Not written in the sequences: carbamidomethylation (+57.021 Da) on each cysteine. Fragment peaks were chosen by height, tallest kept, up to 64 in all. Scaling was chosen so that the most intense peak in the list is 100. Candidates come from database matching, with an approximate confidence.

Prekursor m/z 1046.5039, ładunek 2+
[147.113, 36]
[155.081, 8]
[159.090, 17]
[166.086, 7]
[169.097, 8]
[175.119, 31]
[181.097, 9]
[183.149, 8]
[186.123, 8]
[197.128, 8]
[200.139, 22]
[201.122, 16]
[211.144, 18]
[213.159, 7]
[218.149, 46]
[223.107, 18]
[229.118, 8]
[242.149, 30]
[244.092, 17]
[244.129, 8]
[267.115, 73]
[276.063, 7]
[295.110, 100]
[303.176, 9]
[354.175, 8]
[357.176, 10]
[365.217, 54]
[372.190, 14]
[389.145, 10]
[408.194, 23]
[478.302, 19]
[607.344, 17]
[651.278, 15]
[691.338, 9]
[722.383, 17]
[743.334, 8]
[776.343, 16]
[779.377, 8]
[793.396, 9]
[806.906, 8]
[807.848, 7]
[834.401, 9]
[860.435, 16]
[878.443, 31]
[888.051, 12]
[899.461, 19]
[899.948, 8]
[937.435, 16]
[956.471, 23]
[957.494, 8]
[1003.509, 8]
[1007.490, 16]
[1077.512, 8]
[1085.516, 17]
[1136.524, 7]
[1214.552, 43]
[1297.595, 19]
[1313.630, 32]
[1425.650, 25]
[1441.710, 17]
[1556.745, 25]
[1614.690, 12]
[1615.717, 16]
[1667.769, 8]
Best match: MYIQDKVEEYADEIFAK (very strong, 99%)
Mods: none; Calculated monoisotopic mass: 2090.9871 Da; Matched intensity: 70%; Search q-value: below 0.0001
Peak annotations:
- b2, 295.11
- a2, 267.12
- y3, 365.22
- y2, 218.15
- y10, 1214.55
- y1, 147.11
- y11, 1313.63
- b7, 878.44
- internal IQ, 242.15
- y13, 1556.75
- y8, 956.47
- b3, 408.19
- y2-H2O, 200.14
- y15²⁺, 899.46
- y4, 478.30
- internal QD, 244.09
- y5, 607.34
- y12, 1441.71
- y9, 1085.52
- b8, 1007.49
- b7-H2O, 860.44
- y2-NH3, 201.12
- b5, 651.28
- internal QDK, 372.19
- b13, 1614.69
- internal IQD, 357.18
- y14-NH3²⁺, 834.40
- y7, 793.40
- b12²⁺, 743.33
- internal VE, 229.12
- y14-NH3, 1667.77
- b6, 779.38
- internal DK, 244.13
- b9, 1136.52
- b13²⁺, 807.85

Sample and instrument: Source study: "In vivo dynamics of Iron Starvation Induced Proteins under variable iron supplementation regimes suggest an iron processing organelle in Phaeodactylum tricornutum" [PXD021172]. The sample was taken from Phaeodactylum tricornutum. Conditions of this sample: material: cells. enzyme=trypsin. Note that the instrument was Q Exactive Plus.